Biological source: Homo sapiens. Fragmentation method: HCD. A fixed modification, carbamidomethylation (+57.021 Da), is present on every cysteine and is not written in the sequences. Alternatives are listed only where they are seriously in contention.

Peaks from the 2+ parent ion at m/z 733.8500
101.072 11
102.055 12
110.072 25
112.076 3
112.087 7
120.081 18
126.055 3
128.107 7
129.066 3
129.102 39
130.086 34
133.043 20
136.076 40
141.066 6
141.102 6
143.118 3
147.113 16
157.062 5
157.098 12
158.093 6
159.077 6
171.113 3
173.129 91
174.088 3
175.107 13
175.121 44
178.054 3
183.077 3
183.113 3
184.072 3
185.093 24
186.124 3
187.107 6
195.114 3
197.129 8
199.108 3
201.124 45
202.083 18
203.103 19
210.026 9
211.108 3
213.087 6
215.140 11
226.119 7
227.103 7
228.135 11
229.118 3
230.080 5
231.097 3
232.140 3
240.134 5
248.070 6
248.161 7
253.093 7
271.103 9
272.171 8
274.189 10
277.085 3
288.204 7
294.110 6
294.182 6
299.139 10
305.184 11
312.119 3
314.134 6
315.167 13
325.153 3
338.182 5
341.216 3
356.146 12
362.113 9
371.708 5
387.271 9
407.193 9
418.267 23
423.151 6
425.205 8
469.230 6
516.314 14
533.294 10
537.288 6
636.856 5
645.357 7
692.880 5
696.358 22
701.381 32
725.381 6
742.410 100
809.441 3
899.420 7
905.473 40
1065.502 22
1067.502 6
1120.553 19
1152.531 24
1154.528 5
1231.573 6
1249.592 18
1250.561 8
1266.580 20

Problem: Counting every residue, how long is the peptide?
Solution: Residue count: 12.

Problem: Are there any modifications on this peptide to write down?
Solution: No, nothing to report.

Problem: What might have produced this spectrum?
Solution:
1. SINSCYPEEIVR (99%)

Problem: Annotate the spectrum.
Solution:
E immonium 102.055
R-NH3 immonium 112.087
C(cam) immonium 133.043
Y immonium 136.076
y1-NH3+ 158.093
a2+ 173.129
y1+ 175.121
b2-H2O+ 183.113
b2+ 201.124
y2+ 274.189
b3+ 315.167
internal-PEE 356.146
internal-NSC 362.113
y6++ 371.708
y3+ 387.271
internal-PEEI 469.230
y4+ 516.314
y5+ 645.357
y6-NH3+ 725.381
y6+ 742.410
y7+ 905.473
y8+ 1065.502
y9+ 1152.531
y10+ 1266.580

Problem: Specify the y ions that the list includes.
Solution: y1, y2, y3, y4, y5, y6, y7, y8, y9 and y10.

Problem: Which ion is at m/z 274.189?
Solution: m/z 274.189 is assigned as y2+, that is, the last 2 residues (VR), charge 1+.

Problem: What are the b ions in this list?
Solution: b2 and b3.

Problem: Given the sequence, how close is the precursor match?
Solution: That is an error of -1.1 ppm, since the calculated m/z is 733.8508.